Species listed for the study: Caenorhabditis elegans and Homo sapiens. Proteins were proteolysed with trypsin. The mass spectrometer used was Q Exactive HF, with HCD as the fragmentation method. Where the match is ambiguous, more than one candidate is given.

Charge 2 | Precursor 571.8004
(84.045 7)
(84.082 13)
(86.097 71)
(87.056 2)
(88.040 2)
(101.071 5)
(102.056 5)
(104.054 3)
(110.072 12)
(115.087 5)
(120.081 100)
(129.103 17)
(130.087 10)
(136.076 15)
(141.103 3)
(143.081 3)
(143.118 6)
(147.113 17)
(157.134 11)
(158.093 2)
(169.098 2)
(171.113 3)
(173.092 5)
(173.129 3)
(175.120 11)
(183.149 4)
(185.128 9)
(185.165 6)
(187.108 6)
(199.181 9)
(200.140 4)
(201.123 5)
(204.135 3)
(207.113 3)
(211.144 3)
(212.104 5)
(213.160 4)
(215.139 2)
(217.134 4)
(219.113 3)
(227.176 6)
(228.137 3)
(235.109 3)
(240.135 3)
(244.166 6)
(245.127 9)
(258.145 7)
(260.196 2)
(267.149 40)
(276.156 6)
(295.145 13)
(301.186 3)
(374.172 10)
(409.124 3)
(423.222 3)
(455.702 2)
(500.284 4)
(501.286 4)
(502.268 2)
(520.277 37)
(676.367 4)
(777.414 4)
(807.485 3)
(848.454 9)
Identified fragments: y1 at 147.113; y2 at 276.156; y3 at 423.222; y4 at 520.277; y6 at 676.367; y7 at 777.414; y8 at 848.454; b2 at 295.145; y1-H2O at 129.103; y1-NH3 at 130.087; y2-H2O at 258.145; y4-H2O at 502.268; a2 at 267.149; internal AT at 173.092; internal PF-CO at 217.134; internal FA at 219.113; internal PF at 245.127; internal PFE at 374.172; imm. E-H2O at 84.045; imm. K-NH3 at 84.082; imm. E at 102.056; imm. F at 120.081
Proposed peptide: FFATGVPFEK 0.99
Mods: none
Elemental formula: C57H79N11O14
Theoretical neutral mass: 1141.5808 Da
Share of listed intensity explained: 56%
Backbone bonds with an ion: 7 of 9
Protein: Acyl_transf_3 domain-containing protein (oac-59, A3QMB6)
Position in protein: 548-557
Taxon: Caenorhabditis elegans
Stretches of unproven order: G5-V6